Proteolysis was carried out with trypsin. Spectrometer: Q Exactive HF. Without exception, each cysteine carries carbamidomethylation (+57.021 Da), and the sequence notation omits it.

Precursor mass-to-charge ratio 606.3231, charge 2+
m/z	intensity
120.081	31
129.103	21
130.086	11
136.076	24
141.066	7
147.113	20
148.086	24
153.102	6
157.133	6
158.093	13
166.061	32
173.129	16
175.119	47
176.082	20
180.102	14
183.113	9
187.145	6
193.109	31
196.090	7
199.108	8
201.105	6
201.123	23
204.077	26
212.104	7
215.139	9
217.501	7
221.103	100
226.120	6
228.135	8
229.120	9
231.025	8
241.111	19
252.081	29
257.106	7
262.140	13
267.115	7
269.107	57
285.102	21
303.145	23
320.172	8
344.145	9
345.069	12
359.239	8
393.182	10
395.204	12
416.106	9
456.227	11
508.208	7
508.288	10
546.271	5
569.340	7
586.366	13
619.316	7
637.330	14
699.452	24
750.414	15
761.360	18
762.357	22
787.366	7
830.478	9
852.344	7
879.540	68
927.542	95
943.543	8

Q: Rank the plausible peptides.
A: M(+15.99)HPMLNIAIR - 0.85; alternatively MHPM(+15.99)LNIAIR - 0.10
Too few site-determining ions to place the modification firmly.

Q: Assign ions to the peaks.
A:
y1: 175.12
y3: 359.24
y5: 586.37
y6: 699.45
y8: 927.54
b2: 285.10
y1-NH3: 158.09
y5-NH3: 569.34
b2-CH4SO: 221.10
a2: 257.11
internal PMLN: 456.23

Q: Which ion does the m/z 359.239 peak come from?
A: Ion y3 is the peak at m/z 359.239: the last 3 residues (AIR), charge 1+.

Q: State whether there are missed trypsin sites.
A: Missed cleavages: none.